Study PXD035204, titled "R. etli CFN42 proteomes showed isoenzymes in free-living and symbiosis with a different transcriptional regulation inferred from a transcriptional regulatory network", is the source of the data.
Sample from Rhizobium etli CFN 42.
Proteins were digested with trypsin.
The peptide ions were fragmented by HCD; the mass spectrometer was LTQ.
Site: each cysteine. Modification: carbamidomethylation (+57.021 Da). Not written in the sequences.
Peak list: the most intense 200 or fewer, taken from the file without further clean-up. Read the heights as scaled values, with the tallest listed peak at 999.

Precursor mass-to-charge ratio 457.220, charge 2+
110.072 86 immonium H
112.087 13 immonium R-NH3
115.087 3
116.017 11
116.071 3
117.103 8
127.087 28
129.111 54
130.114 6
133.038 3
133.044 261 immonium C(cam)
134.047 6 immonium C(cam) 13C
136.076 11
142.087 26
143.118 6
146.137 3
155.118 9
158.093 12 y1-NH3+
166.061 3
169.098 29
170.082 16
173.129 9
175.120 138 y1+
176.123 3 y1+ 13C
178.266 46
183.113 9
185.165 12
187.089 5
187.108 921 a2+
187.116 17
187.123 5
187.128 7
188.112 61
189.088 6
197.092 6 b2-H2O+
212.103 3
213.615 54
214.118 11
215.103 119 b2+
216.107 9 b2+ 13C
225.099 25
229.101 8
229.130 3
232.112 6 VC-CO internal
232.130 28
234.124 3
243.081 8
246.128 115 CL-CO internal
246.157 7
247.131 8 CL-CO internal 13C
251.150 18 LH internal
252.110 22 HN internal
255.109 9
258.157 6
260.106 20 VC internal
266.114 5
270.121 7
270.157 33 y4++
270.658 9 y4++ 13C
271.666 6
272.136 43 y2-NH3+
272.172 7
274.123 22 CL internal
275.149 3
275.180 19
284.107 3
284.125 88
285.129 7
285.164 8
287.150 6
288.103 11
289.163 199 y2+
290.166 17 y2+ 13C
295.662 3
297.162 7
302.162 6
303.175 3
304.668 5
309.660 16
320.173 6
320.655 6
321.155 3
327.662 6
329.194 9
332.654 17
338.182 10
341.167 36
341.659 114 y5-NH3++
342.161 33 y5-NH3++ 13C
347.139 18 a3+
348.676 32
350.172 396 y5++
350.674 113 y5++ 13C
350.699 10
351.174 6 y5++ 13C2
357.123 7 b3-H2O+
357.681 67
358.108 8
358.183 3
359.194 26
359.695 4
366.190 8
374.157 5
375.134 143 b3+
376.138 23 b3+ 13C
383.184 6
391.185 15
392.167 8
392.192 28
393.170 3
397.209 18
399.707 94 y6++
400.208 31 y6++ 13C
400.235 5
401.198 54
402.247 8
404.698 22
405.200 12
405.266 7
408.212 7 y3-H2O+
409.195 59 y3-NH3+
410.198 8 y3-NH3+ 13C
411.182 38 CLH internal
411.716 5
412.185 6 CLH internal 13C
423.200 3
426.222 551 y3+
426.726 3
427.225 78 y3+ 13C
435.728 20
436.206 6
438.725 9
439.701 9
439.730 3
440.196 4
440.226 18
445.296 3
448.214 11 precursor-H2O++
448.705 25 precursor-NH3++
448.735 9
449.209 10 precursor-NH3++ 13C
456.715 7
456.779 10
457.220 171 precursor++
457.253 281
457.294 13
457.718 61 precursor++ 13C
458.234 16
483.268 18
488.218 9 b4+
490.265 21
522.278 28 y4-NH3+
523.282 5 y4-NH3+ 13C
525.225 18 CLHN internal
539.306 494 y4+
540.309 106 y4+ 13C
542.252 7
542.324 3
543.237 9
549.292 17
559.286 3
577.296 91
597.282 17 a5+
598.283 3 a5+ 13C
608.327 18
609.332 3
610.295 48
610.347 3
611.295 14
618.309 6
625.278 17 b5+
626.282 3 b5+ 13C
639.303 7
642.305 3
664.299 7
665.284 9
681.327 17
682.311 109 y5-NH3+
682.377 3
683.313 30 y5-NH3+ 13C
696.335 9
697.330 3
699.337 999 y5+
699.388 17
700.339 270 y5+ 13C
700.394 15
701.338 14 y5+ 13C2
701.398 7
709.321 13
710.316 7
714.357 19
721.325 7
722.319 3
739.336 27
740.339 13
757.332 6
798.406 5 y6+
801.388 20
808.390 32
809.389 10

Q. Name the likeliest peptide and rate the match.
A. DVCLHNR (0.99)

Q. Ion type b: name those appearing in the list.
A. b2, b3, b4 and b5.

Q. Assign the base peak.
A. It is y5+ at m/z 699.337: the last 5 residues (CLHNR), charge 1+.

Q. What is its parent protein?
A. prephenate dehydrogenase (tyrC, Q2K3M9), residues 238 to 244.

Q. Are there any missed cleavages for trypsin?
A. Missed sites: 0.